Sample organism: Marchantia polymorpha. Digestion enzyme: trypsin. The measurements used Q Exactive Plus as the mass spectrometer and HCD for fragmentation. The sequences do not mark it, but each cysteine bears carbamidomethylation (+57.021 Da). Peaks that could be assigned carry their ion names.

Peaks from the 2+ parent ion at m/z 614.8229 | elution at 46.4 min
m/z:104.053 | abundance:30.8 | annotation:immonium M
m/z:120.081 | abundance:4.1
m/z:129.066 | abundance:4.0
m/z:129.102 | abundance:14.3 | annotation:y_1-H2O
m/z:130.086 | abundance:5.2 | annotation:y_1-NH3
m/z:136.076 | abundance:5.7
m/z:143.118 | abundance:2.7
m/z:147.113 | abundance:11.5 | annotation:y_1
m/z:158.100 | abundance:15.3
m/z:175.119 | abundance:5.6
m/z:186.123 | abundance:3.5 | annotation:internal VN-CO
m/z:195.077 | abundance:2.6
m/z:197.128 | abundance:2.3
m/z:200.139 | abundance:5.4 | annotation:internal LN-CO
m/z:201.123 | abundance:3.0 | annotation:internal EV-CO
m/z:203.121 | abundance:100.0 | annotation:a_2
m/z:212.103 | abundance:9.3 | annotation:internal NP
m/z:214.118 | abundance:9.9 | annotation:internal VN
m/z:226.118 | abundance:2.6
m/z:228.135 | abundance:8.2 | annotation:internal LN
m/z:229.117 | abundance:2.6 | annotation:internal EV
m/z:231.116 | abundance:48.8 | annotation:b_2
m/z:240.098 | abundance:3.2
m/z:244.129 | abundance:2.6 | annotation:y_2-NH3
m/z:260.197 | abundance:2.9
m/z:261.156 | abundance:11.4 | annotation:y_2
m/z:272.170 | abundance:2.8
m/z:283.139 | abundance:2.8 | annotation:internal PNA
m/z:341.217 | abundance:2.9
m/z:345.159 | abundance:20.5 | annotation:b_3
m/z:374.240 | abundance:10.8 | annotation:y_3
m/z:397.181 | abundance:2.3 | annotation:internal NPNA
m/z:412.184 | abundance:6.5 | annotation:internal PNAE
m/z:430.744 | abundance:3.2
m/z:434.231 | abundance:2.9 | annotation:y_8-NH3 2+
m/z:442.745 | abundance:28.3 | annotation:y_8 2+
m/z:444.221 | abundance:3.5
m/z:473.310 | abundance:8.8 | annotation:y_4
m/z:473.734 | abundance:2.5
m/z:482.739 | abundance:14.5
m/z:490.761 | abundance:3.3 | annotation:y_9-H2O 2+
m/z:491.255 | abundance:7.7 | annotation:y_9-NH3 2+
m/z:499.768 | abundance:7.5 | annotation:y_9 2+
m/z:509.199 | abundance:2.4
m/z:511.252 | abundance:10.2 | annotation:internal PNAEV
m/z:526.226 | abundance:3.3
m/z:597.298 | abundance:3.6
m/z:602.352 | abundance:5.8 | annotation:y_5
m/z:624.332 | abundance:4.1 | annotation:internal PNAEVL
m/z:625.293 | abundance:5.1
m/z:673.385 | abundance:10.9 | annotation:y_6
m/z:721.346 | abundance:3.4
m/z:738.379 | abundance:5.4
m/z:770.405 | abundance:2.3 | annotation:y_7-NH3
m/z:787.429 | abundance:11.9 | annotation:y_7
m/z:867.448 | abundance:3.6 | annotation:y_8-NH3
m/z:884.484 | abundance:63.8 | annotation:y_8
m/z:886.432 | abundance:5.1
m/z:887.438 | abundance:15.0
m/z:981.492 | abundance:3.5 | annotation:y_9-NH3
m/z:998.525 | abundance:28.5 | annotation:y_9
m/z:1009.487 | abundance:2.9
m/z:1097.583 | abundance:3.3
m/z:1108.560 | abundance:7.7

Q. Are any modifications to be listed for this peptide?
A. No, none.

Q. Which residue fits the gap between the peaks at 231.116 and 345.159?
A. The observed gap, 114.043, agrees with the residue mass of asparagine (N), 114.043.

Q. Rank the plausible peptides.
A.
1. MVNPNAEVLNK, probability 0.99

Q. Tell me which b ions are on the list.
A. b2 and b3.

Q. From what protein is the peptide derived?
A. T-complex protein 1 subunit zeta (AXG93_777s1070, A0A176VNV5), residues 73 to 83.

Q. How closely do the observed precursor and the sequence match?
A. From the calculated m/z, 614.8214, an error of +2.5 ppm follows.

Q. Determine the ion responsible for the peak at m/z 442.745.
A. m/z 442.745 is y_8 2+: the last 8 residues (PNAEVLNK), charge 2+.